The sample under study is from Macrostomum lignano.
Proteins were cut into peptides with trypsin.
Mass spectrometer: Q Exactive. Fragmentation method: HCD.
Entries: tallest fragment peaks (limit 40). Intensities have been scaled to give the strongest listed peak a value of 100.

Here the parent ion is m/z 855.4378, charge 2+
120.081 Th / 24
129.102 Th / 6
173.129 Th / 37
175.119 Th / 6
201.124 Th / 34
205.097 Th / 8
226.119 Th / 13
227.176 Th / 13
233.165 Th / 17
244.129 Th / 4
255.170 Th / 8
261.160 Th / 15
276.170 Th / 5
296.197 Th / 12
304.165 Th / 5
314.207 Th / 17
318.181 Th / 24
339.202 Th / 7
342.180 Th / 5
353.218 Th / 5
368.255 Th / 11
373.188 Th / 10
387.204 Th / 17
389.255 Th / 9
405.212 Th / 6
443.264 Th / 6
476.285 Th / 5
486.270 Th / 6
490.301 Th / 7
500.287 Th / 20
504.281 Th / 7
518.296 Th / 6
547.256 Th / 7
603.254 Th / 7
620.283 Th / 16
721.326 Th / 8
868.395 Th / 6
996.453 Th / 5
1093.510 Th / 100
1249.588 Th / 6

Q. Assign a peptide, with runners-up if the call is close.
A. SILFGVPGAFTPTC(cam)SR (0.99)

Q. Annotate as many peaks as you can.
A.
m/z 120.08: imm(F)
m/z 173.13: a2
m/z 175.12: y1
m/z 201.12: b2
m/z 205.10: int FG
m/z 226.12: int PGA
m/z 227.18: int IL
m/z 233.17: int LF-28
m/z 261.16: int LF
m/z 296.20: b3-18
m/z 304.17: int FGV
m/z 314.21: b3
m/z 318.18: int LFG
m/z 373.19: int PGAF
m/z 443.26: b4-18
m/z 490.30: a5
m/z 500.29: b5-18
m/z 518.30: b5
m/z 547.26: y10^2
m/z 603.25: y5-17
m/z 620.28: y5
m/z 721.33: y6
m/z 868.40: y7
m/z 996.45: y9
m/z 1093.51: y10
m/z 1249.59: y12

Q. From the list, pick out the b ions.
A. b2, b3 and b5.

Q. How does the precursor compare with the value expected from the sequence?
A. Theory gives m/z 855.4376; the error is then +0.2 ppm.